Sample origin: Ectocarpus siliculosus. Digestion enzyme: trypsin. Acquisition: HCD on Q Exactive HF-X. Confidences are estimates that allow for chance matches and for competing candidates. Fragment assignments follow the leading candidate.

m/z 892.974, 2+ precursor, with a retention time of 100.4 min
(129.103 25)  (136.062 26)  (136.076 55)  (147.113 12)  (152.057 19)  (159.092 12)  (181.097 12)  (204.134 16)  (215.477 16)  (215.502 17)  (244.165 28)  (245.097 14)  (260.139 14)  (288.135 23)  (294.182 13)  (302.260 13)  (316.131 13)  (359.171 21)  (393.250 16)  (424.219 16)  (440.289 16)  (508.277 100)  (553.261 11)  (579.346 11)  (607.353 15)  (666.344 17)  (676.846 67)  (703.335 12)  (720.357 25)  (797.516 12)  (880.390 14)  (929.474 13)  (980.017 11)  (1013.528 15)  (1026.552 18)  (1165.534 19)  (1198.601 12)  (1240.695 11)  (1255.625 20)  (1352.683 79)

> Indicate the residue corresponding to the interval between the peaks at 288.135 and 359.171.
Gap: 71.036 | Match: alanine (A) | Residue mass: 71.037

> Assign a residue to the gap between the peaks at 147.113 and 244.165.
Subtraction gives 97.052, which matches the residue mass of proline (P) (97.053).

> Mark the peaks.
244.165 [y2] | 129.103 [y1-H2O] | 288.135 [b2] | 359.171 [b3] | 1026.552 [y9] | 440.289 [y4] | 260.139 [a2] | 159.092 [Imm-W] | 147.113 [y1] | 1240.695 [y11]

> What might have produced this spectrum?
TWAWTLWEASLPVPK
Confidence in the match: 99%
Other possibilities: -
Probably co-isolated: LSEYNLPPVVDVPGGFNTLLEGYGK (3+), giving 204.134 [y2] | 424.219 [y4] | 553.261 [y5] | 666.344 [y6] | 720.357 [b6] | 1013.528 [b9] | 1255.625 [y12] | 1352.683 [y13]